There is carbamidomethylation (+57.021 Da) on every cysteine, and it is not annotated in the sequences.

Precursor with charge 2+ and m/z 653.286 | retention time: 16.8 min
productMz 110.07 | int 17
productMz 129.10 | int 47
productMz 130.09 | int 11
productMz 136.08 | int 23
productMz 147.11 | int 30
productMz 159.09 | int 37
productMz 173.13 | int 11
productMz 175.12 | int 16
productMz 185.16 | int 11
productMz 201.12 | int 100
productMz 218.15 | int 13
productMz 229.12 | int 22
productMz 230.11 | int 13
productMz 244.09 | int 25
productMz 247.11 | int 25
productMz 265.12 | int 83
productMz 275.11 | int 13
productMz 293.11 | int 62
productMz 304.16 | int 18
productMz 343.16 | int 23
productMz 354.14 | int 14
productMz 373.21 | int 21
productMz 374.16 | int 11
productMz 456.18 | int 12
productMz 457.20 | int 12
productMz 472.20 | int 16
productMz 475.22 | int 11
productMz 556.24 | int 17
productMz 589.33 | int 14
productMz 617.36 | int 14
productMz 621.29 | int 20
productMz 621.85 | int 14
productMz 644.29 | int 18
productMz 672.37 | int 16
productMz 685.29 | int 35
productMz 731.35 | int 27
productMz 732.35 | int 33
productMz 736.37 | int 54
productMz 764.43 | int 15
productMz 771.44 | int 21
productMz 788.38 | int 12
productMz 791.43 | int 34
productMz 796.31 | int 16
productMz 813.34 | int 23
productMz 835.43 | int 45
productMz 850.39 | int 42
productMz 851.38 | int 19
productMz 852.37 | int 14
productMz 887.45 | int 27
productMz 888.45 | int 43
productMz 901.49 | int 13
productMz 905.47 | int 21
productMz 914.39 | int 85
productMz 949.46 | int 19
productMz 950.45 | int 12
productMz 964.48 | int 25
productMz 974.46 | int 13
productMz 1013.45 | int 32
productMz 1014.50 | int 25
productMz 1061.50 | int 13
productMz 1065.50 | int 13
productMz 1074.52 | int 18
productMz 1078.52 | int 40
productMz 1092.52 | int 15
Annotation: 914.39 (y7), 265.12 (a2), 293.11 (b2), 129.10 (y1-H2O), 850.39 (y7-CH4SO), 685.29 (y5), 1013.45 (y8), 147.11 (y1), 813.34 (y6), 136.08 (imm Y), 621.29 (b5), 949.46 (y8-CH4SO), 556.24 (y4), 796.31 (y6-NH3), 130.09 (y1-NH3), 475.22 (b4-H2O)
Peptide call: EYVTQEDFM[+15.9949]K
Estimated probability: 0.99
Calculated mass: 1304.5595 Da
Share of listed intensity explained: 34%
Cleavages seen: 6 of 9
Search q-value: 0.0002
Order taken from the database: E1-Y2, D7-M9
Apparently also in the isolation window: DINEVM[+15.9949]NSGLAK/2 at m/z 653.82, with 218.15 (y2), 229.12 (b2), 343.16 (b3), 472.20 (b4), 589.33 (y6), 736.37 (y7), 835.43 (y8), 964.48 (y9), 1078.52 (y10)

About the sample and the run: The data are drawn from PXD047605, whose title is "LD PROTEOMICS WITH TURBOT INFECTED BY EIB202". Taxon: Scophthalmus maximus. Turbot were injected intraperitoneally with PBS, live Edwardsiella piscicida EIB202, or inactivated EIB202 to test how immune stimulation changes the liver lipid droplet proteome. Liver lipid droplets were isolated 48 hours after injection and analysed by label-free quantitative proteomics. Experimental condition: material: liver lipid droplets; time: 48 hours post-injection; treatment: PBS injection (control). The protease here was trypsin. The fragmentation method was HCD, and the measurements were made on Q Exactive HF.